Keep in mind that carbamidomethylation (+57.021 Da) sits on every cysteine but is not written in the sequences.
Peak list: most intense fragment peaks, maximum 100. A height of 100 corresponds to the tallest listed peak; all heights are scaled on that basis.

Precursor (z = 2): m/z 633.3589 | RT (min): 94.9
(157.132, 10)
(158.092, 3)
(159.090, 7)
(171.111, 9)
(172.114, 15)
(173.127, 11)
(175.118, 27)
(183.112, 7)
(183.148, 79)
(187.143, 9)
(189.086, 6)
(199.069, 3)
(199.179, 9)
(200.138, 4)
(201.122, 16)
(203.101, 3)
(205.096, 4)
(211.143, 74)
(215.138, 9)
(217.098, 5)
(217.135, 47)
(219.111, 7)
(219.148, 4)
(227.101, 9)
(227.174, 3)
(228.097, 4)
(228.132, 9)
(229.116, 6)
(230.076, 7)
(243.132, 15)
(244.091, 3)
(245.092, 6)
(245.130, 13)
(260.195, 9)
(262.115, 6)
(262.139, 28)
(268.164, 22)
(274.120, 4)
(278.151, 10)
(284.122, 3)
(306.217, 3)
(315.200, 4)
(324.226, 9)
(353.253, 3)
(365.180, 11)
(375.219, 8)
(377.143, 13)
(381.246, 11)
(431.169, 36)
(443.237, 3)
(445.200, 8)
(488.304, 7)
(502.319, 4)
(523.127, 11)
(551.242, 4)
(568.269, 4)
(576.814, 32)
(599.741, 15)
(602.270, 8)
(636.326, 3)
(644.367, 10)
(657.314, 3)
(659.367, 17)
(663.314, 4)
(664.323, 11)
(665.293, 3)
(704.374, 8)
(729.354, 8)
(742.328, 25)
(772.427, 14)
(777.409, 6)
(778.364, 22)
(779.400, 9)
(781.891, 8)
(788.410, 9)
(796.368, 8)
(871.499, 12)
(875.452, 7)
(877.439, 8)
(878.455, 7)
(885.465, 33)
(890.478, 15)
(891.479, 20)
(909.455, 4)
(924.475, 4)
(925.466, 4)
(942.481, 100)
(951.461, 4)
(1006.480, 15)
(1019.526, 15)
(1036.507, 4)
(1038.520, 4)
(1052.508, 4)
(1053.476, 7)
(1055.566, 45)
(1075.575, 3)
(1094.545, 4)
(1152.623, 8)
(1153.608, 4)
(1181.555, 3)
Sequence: LPLGPEGNLLDK
Conf.: 99%
Chemical formula: C57H96N14O18
Error: +0.4 ppm
Matched intensity: 48%
Cleavages seen: 9 of 11
Precursor neutral mass: 1264.703 Da
Residues the ladder does not order: G7-N8, D11-K12
Identified fragments: 171.111 LG internal; 183.148 a2; 199.179 LL-CO internal; 200.138 NL-CO internal; 201.122 LD-CO internal; 211.143 b2; 227.101 PE internal; 227.174 LL internal; 228.132 NL internal; 229.116 LD internal; 262.139 y2; 268.164 PLG internal; 284.122 GPE internal; 306.217 b3-H2O; 324.226 b3; 353.253 a4; 375.219 y3; 381.246 b4; 443.237 y8^2+; 488.304 y4; 576.814 y11^2+; 659.367 y6; 788.410 y7; 885.465 y8; 891.479 b9; 924.475 y9-H2O; 925.466 y9-NH3; 942.481 y9; 1055.566 y10; 1152.623 y11

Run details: The digest was prepared with trypsin. Measurements were performed with Q Exactive as the instrument.